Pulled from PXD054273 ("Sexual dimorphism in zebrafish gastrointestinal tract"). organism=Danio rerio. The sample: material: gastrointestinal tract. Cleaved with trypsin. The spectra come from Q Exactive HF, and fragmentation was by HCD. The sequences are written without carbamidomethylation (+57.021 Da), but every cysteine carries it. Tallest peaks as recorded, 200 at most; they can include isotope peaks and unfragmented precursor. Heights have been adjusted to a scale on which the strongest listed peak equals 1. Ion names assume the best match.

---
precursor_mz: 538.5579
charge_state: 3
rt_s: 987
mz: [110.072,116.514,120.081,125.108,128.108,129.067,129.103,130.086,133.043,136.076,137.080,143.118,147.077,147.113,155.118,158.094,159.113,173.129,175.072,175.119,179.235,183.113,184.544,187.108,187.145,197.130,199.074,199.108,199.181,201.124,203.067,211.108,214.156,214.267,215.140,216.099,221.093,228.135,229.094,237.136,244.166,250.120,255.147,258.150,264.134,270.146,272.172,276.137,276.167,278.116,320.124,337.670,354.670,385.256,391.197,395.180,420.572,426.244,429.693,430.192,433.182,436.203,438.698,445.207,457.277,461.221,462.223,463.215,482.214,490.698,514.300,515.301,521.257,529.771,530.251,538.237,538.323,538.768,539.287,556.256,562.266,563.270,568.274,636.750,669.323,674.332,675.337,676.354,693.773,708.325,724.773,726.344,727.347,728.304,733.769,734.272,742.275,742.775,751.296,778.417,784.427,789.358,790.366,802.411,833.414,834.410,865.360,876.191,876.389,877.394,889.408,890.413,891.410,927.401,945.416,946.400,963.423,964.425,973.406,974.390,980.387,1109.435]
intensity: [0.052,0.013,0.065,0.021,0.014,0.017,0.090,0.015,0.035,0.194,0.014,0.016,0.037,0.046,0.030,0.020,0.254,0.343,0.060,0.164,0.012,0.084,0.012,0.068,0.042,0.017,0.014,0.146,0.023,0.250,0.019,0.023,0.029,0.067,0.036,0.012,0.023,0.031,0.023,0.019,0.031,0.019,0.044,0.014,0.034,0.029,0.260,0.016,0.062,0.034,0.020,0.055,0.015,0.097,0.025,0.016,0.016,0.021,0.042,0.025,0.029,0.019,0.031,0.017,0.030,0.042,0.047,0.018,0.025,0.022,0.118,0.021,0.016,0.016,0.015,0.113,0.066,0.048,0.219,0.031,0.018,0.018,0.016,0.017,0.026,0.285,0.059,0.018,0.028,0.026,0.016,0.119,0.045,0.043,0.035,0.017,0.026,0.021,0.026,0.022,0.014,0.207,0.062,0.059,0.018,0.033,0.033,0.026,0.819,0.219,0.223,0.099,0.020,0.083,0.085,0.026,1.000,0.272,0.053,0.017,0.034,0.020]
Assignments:
110.072 → Imm-H
136.076 → Imm-Y
137.080 → Imm-Y iso1
158.094 → y1-17
175.119 → y1
211.108 → b2-17
228.135 → b2
433.182 → y6(2+)
490.698 → y7(2+)
556.256 → y3
636.750 → y9(2+)
693.773 → y10(2+)
728.304 → y5
742.275 → y11-17(2+)
742.775 → y11-17(2+) iso1
865.360 → y6
980.387 → y7
1109.435 → y8
Ranked matches:
#1 LNNYEDHGDYW(diox)R 40%
#2 anything else 60%